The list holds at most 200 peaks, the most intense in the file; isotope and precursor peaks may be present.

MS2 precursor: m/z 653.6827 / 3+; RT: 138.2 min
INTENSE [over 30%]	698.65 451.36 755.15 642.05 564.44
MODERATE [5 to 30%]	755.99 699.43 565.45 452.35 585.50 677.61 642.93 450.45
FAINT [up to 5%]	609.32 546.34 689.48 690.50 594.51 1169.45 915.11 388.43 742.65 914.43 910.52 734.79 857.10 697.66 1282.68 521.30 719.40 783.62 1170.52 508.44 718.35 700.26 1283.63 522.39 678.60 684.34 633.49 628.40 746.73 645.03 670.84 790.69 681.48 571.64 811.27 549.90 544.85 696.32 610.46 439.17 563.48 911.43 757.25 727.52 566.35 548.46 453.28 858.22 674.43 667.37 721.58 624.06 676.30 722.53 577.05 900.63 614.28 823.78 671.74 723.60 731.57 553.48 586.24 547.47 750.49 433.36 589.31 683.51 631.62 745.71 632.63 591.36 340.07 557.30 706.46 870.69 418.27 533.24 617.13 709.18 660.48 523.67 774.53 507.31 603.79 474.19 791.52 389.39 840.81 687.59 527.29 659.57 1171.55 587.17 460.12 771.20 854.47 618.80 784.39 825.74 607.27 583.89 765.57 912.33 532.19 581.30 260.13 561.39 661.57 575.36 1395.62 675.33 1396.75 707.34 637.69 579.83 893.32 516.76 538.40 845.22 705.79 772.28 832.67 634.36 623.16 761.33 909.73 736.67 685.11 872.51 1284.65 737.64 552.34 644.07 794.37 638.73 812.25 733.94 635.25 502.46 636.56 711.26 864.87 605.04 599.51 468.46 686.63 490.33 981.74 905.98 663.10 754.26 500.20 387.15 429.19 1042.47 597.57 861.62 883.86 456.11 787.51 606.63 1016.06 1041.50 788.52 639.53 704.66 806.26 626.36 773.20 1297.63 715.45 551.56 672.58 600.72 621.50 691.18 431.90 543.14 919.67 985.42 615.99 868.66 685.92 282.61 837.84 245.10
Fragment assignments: y1 (451.36), y1 isotope (452.35), y2 (564.44), y2 isotope (565.45), b10^2+ (585.50), b5 (609.32), b5 isotope (610.46), b11^2+ (642.05), y3 (677.61), y3 isotope (678.60), b12-H2O^2+ (689.48), b12^2+ (698.65), b13^2+ (755.15), b8 (910.52), b8 isotope (911.43), b10 (1169.45), b10 isotope (1170.52), b11 (1282.68), b11 isotope (1283.63)
Peptide call: FM(ox)QDASDVMQLLLK(tmtpro) (98%)
Modified residues: oxidation on M2 and a TMTpro tag on K14; Monoisotopic mass: 1958.0178 Da; Error: +4.3 ppm; Bond coverage: 6 of 13; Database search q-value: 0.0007; From protein: Importin-5 (IPO5, O00410); Position in protein: 573-586; Species: Homo sapiens; Precursor neutral mass: 1958.026 Da; Order not fixed by the main ion series: F1-A5, S6-V8, M9-Q10

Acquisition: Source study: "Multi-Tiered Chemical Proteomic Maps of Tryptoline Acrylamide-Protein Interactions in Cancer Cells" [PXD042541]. Species sampled: Homo sapiens. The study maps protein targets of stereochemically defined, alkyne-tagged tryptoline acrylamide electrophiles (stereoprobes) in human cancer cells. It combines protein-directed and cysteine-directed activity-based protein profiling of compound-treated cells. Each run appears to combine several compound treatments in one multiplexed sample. The digesting enzyme was trypsin. Fragmentation technique: CID. The fragment scans are low resolution (about ±0.5 m/z).